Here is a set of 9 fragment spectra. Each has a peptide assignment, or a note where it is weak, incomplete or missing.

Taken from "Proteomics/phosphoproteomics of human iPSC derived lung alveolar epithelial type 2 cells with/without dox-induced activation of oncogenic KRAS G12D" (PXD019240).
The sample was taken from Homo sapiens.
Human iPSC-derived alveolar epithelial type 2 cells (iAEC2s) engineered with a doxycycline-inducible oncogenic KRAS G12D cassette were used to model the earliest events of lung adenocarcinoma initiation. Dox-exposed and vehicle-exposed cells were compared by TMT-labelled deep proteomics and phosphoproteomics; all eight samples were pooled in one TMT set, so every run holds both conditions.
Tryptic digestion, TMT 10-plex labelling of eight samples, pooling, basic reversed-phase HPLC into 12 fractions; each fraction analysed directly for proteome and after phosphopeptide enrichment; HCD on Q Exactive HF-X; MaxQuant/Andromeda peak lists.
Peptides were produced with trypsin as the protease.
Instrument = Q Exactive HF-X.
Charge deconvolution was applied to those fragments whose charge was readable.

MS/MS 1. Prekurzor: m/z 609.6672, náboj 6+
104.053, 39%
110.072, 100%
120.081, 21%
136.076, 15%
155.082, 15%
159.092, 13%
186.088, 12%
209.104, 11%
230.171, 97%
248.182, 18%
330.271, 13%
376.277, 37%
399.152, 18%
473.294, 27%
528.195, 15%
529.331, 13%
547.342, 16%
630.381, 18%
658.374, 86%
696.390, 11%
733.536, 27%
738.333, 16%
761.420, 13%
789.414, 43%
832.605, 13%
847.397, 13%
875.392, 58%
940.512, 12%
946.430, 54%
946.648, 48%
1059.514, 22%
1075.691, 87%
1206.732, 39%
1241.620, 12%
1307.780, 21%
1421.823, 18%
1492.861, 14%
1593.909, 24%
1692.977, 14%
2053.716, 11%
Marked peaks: 376.277 = y1 +K(+229.16) | 733.536 = y2 +K(+229.16) | 832.605 = y3 +V | 946.648 = y4 +N | 1075.691 = y5 +E | 1206.732 = y6 +M | 1307.780 = y7 +T | 1421.823 = y8 +N | 1492.861 = y9 +A | 1593.909 = y10 +T | 1692.977 = y11 +V | 473.294 = b2 +K(+229.16)D | 658.374 = b4 +GQ | 789.414 = b5 +M | 330.271 = a1 | 630.381 = a4 | 761.420 = a5 | 155.082 = internal PG | 186.088 = internal GQ | 209.104 = internal HA | 399.152 = internal PGED | 528.195 = internal PGEDE | 104.053 = M immonium | 110.072 = H immonium | 230.171 = intact tag
Plausible peptides:
  K(+229.16)DGQMLPGEDEPLHALVTANTMENVK(+229.16)K(+229.16), 90%
  (+229.16)-KDGQMLPGEDEPLHALVTANTMENVK(+229.16)K(+229.16), 5%
Chemical formula: C150[13C]12H269N38[15N]3O49S2; Explained intensity: 74%; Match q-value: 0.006

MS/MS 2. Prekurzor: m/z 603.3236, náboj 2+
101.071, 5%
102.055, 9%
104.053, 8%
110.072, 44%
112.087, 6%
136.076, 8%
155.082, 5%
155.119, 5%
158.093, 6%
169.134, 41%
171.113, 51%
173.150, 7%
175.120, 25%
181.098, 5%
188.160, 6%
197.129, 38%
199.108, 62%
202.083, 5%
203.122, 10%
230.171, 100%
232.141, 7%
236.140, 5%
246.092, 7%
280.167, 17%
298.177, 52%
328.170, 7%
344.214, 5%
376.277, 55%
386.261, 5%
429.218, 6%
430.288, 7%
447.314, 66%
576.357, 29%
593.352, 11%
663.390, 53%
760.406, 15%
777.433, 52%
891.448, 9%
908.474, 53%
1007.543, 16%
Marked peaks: 376.277 = y1 +K(+229.16) | 447.314 = y2 +A | 576.357 = y3 +E | 663.390 = y4 +S | 777.433 = y5 +N | 908.474 = y6 +M | 1007.543 = y7 +V | 199.108 = b2 +TP | 298.177 = b3 +V | 429.218 = b4 +M | 430.288 = y2-NH3 | 760.406 = y5-NH3 | 891.448 = y6-NH3 | 181.098 = b2-H2O | 280.167 = b3-H2O | 171.113 = a2 | 169.134 = internal PV-CO | 197.129 = internal PV | 202.083 = internal NS | 246.092 = internal MN | 328.170 = internal PVM | 102.055 = E immonium | 104.053 = M immonium | 230.171 = intact tag
Plausible peptides:
  TPVMNSEAK(+229.16), 99%
Chemical formula: C48[13C]4H89N12[15N]O17S; Explained intensity: 83%; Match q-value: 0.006

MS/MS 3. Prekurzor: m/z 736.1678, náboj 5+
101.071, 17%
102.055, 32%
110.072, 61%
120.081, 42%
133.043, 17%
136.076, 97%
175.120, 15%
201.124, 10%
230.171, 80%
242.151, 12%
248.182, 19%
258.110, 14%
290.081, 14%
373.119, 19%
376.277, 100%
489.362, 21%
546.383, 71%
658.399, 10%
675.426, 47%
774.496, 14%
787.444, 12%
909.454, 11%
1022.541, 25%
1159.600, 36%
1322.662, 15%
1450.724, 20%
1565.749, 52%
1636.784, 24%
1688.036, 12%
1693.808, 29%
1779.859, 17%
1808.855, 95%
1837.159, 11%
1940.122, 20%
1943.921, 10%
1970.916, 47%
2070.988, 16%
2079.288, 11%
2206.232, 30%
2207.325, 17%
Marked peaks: 376.277 = y1 +K(+229.16) | 489.362 = y2 +L | 546.383 = y3 +G | 675.426 = y4 +E | 774.496 = y5 +V | 909.454 = b7 | 1022.541 = b8 +L | 1159.600 = b9 +H | 1322.662 = b10 +Y | 1450.724 = b11 +Q | 1565.749 = b12 +D | 1636.784 = b13 +A | 1693.808 = b14 +G | 1970.916 = b16 +NY | 658.399 = y4-NH3 | 201.124 = internal SL | 242.151 = internal LQ | 258.110 = internal QE | 290.081 = internal C(+57.02)E | 101.071 = Q immonium | 102.055 = E immonium | 110.072 = H immonium | 120.081 = F immonium | 133.043 = C(cam) immonium | 136.076 = Y immonium | 230.171 = intact tag
Plausible peptides:
  (+229.16)-SSPSFSSLHYQDAGNYVC(+57.02)ETALQEVEGLK(+229.16) at M+2, 98%
Chemical formula: C155[13C]8H250N38[15N]2O54S; Explained intensity: 75%

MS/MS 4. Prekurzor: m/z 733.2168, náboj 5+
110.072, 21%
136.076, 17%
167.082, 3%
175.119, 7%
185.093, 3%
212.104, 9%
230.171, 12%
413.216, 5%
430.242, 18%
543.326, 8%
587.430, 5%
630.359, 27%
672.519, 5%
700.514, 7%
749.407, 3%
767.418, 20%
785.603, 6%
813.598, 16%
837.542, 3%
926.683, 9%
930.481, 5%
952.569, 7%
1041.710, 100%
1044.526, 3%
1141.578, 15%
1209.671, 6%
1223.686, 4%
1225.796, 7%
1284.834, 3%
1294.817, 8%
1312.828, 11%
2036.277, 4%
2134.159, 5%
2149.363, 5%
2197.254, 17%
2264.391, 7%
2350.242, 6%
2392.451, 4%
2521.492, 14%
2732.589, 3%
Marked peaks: 175.119 = y1 +R | 430.242 = y4 +PSA | 543.326 = y5 +L | 630.359 = y6 +S | 767.418 = y7 +H | 930.481 = y8 +Y | 1044.526 = y9 +N | 1141.578 = y10 +P | 587.430 = b1 +(+229.16)-K(+229.16) | 700.514 = b2 +L | 813.598 = b3 +L | 926.683 = b4 +L | 1041.710 = b5 +D | 1225.796 = b7 +PS | 1312.828 = b8 +S | 2036.277 = b13 | 2149.363 = b14 +L | 413.216 = y4-NH3 | 749.407 = y7-H2O | 1294.817 = b8-H2O | 672.519 = a2 | 785.603 = a3 | 1284.834 = a8 | 167.082 = internal PS-H2O | 185.093 = internal PS | 212.104 = internal PN | 837.542 = internal PPTK(+229.16)AL | 110.072 = H immonium | 136.076 = Y immonium | 230.171 = intact tag
Plausible peptides:
  (+229.16)-K(+229.16)LLLDPSSPPTK(+229.16)ALNGAEPNYHSLPSAR at M+1, 90%
Chemical formula: C156[13C]12H273N40[15N]3O47; Explained intensity: 83%

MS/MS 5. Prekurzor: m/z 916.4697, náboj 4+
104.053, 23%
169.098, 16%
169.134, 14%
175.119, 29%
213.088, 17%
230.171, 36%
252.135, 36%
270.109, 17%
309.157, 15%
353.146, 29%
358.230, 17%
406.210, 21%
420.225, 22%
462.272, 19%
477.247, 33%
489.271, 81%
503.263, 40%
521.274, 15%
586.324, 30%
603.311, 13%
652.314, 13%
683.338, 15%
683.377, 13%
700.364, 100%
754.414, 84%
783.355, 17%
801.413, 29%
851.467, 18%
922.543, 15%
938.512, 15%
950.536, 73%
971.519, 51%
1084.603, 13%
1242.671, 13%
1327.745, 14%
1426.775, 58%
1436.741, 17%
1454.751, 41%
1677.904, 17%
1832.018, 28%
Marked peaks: 175.119 = y1 +R | 603.311 = y5 | 700.364 = y6 +P | 801.413 = y7 +T | 971.519 = y9 +GL | 1084.603 = y10 +L | 1242.671 = y12 +GT | 1454.751 = y14 +PD | 358.230 = b2 +(+229.16)-GA | 489.271 = b3 +M | 586.324 = b4 +P | 683.377 = b5 +P | 754.414 = b6 +A | 851.467 = b7 +P | 950.536 = b8 +V | 1426.775 = b14 | 1677.904 = b17 +PPG | 683.338 = y6-NH3 | 1436.741 = y14-H2O | 922.543 = a8 | 169.098 = internal PA | 213.088 = internal PD | 252.135 = internal T(-18.01)PA | 270.109 = internal PDG | 309.157 = internal PAGT(-18.01) | 406.210 = internal PAGT(-18.01)P | 420.225 = internal PAPPG | 462.272 = internal PPAPV | 477.247 = internal PAGT(-18.01)PA | 521.274 = internal PPGPAT | 104.053 = M immonium | 230.171 = intact tag
Plausible peptides:
  (+229.16)-GAMPPAPVPAGT(-18.01)PAPPGPATMMPDGTLGLTPPTTER, 35%

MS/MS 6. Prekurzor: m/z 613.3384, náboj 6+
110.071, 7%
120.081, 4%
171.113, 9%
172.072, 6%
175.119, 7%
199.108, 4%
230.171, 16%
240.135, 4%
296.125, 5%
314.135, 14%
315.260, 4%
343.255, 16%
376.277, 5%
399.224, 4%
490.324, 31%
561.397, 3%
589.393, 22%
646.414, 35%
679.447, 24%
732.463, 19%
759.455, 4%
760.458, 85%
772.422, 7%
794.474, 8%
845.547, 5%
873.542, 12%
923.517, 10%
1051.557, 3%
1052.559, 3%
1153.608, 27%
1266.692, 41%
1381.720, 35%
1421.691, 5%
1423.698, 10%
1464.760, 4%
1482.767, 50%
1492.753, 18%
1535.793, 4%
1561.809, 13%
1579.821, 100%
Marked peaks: 376.277 = y1 +K(+229.16) | 1266.692 = y18(2+) | 772.422 = b4 | 110.071 = H immonium | 230.171 = intact tag
Plausible peptides:
  (+229.16)-WLQDLQEENESLK(+229.16)AHVQEVAQHNLK(+229.16) at M+1, 55%
  (+229.16)-LLIHMRVHSGEK(+229.16)PNK(+229.16)C(+57.02)MFEGC(+57.02)SK(+229.16), 5%

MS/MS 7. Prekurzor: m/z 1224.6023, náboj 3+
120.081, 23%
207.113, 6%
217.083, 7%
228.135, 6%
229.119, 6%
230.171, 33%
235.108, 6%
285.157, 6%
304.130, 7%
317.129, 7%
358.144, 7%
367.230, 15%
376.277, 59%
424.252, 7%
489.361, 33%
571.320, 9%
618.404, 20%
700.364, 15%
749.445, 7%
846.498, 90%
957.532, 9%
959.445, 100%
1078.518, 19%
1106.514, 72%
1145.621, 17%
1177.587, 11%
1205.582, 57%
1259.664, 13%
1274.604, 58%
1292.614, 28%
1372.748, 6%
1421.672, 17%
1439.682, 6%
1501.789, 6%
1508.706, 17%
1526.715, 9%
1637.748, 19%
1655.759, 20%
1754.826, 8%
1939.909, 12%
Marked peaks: 376.277 = y1 +K(+229.16) | 489.361 = y2 +I | 618.404 = y3 +E | 749.445 = y4 +M | 846.498 = y5 +P | 1145.621 = y8 +GNQ | 1259.664 = y9 +N | 1372.748 = y10 +L | 1501.789 = y11 +E | 367.230 = b1 +(+229.16)-H | 424.252 = b2 +G | 571.320 = b3 +F | 700.364 = b4 +E | 959.445 = b7 +SGD | 1106.514 = b8 +F | 1205.582 = b9 +V | 1292.614 = b10 +S | 1439.682 = b11 +F | 1526.715 = b12 +S | 1655.759 = b13 +E | 1754.826 = b14 +V | 1939.909 = b16 +QG | 957.532 = y6-NH3 | 1274.604 = b10-H2O | 1421.672 = b11-H2O | 1508.706 = b12-H2O | 1637.748 = b13-H2O | 1078.518 = a8 | 1177.587 = a9 | 207.113 = internal SF-CO | 217.083 = internal ES | 228.135 = internal VQ | 229.119 = internal EV | 235.108 = internal SF | 285.157 = internal VQG | 317.129 = internal QGM | 358.144 = internal PME | 120.081 = F immonium | 230.171 = intact tag
Plausible peptides:
  (+229.16)-HGFESGDFVSFSEVQGMVELNGNQPMEIK(+229.16) at M+1, 99%
Chemical formula: C156[13C]8H250N38[15N]2O51S2; Explained intensity: 99%

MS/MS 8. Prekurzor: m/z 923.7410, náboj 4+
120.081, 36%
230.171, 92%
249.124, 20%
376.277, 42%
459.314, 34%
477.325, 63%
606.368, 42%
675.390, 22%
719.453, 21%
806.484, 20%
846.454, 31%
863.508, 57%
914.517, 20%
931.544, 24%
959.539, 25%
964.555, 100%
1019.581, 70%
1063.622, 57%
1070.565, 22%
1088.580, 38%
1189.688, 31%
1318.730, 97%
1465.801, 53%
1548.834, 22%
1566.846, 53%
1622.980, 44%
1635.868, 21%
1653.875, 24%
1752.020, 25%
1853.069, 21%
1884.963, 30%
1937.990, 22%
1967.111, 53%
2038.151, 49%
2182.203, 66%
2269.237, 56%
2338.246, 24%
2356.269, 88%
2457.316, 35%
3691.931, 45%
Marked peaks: 376.277 = y1 +K(+229.16) | 477.325 = y2 +T | 606.368 = y3 +E | 719.453 = y4 +L | 806.484 = y5 +S | 863.508 = y6 +G | 964.555 = y7 +T | 1063.622 = y8 +V | 1622.980 = y11 +TTK(+229.16) | 1752.020 = y12 +E | 1853.069 = y13 +T | 1967.111 = y14 +N | 2038.151 = y15 +A | 1019.581 = y15(2+) | 2182.203 = y17 +GS | 2269.237 = y18 +S | 2356.269 = y19 +S | 2457.316 = y20 +T | 459.314 = b2 +TK(+229.16) | 675.390 = b4 +SE | 846.454 = b6 +NG | 959.539 = b7 +L | 1088.580 = b8 +E | 2338.246 = y19-H2O | 1070.565 = b8-H2O | 931.544 = a7 | 249.124 = internal FT | 120.081 = F immonium | 230.171 = intact tag
Plausible peptides:
  TK(+229.16)SENGLEFTSSGSANTETTK(+229.16)VTGSLETK(+229.16), 99%
Chemical formula: C148[13C]12H266N37[15N]3O58; Explained intensity: 75%; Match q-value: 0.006

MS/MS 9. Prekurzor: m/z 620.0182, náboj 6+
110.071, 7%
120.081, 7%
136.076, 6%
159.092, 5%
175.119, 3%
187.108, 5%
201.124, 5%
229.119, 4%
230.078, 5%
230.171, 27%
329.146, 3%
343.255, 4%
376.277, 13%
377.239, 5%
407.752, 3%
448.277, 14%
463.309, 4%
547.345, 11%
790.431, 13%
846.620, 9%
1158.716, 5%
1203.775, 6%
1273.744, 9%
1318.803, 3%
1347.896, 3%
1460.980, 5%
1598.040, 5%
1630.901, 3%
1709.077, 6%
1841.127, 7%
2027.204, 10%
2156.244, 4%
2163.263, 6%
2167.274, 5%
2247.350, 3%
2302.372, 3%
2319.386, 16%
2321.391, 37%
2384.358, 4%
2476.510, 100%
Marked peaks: 376.277 = y1 +K(+229.16) | 1347.896 = y5 | 1460.980 = y6 +L | 1598.040 = y7 +H | 1841.127 = y9 +DQ | 2027.204 = y10 +W | 2156.244 = y11 +E | 2384.358 = y13 +DL | 377.239 = b1 +(+229.16)-F | 448.277 = b2 +A | 547.345 = b3 +V | 790.431 = b5 +QD | 1709.077 = y8-NH3 | 329.146 = internal DVN | 110.071 = H immonium | 120.081 = F immonium | 159.092 = W immonium | 230.171 = intact tag
Plausible peptides:
  (+229.16)-FAVQDVNDVLDLEWDQHLEQK(+229.16)K(+229.16)K(+229.16) at M+1, 98%
Chemical formula: C157[13C]16H273N37[15N]4O48; Explained intensity: 38%